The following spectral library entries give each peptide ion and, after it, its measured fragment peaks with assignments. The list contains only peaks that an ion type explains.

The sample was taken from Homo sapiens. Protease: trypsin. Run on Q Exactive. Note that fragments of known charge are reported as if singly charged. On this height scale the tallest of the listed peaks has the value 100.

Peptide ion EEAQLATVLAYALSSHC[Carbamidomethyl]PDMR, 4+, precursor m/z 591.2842
- 173.129 / 5 (int TV-CO)
- 175.119 / 12 (y1)
- 185.129 / 6 (int LA)
- 200.103 / 11 (int AQ)
- 201.124 / 4 (int TV)
- 207.113 / 21 (int AY-CO)
- 235.107 / 23 (int AY)
- 241.082 / 4 (b2-H2O)
- 259.092 / 4 (b2)
- 306.160 / 100 (y2)
- 312.119 / 12 (b3-H2O)
- 329.144 / 11 (int EAQ)
- 348.192 / 6 (int LAY)
- 408.168 / 4 (y6(2+))
- 440.178 / 14 (b4-H2O)
- 458.191 / 4 (b4)
- 495.200 / 15 (y8(2+))
- 518.239 / 17 (y4)
- 551.740 / 21 (y9(2+))
- 553.261 / 11 (b5-H2O)
- 571.272 / 10 (b5)
- 678.271 / 20 (y5)
- 725.346 / 11 (b7-H2O)
- 743.360 / 4 (b7)
- 815.333 / 11 (y6)
- 824.420 / 4 (b8-H2O)
- 902.358 / 19 (y7)
- 989.387 / 31 (y8)
- 1102.469 / 20 (y9)
- 1173.506 / 32 (y10)
- 1336.569 / 36 (y11)
- 1407.616 / 23 (y12)
- 1520.691 / 10 (y13)
Match confidence: confident, 99%